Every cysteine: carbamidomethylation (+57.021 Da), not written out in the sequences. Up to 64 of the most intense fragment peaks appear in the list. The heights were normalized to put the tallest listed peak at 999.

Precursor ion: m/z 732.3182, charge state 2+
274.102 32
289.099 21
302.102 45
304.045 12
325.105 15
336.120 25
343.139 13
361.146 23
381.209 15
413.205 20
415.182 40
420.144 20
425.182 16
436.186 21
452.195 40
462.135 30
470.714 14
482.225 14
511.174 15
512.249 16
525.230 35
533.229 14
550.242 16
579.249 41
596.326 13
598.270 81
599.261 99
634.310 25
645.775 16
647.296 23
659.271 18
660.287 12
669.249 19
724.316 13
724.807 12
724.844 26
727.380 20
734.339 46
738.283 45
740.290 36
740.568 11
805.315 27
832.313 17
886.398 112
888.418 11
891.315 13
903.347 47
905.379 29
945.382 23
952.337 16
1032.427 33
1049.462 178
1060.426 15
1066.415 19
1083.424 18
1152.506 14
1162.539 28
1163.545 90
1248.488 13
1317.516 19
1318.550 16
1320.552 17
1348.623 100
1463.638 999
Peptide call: DGEIYCKGCYAK (0.99)
Modified residues: only the fixed ones; Formula: C62H94N16O21S2; Monoisotopic mass: 1462.6221 Da; Cleavages seen: 8 of 11; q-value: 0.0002; Protein match: Cysteine and glycine-rich protein 1 (CSRP1, P21291); Species: Homo sapiens; Measured neutral mass: 1462.622 Da
Fragment assignments:
274.102 32 a3
289.099 21 none
302.102 45 b3
304.045 12 none
325.105 15 none
336.120 25 none
343.139 13 none
361.146 23 none
381.209 15 y3
413.205 20 none
415.182 40 b4
420.144 20 none
425.182 16 b7-17^2+
436.186 21 none
452.195 40 none
462.135 30 none
470.714 14 none
482.225 14 none
511.174 15 none
512.249 16 none
525.230 35 y8^2+
533.229 14 none
550.242 16 none
579.249 41 none
596.326 13 none
598.270 81 y5
599.261 99 none
634.310 25 none
645.775 16 none
647.296 23 none
659.271 18 b11^2+
660.287 12 none
669.249 19 none
724.316 13 none
724.807 12 none
724.844 26 none
727.380 20 none
734.339 46 none
738.283 45 b6
740.290 36 none
740.568 11 none
805.315 27 none
832.313 17 none
886.398 112 y7
888.418 11 none
891.315 13 none
903.347 47 none
905.379 29 b8-18
945.382 23 none
952.337 16 none
1032.427 33 y8-17
1049.462 178 y8
1060.426 15 none
1066.415 19 b9-17
1083.424 18 b9
1152.506 14 none
1162.539 28 y9
1163.545 90 none
1248.488 13 none
1317.516 19 b11
1318.550 16 none
1320.552 17 none
1348.623 100 y11
1463.638 999 p

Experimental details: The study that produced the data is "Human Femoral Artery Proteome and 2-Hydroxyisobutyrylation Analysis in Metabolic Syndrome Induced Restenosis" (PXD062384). The sample is from Homo sapiens. The digesting enzyme was trypsin. The instrument in this experiment was timsTOF Pro. Fragment peaks have been charge-reduced to 1+ wherever their charge could be determined.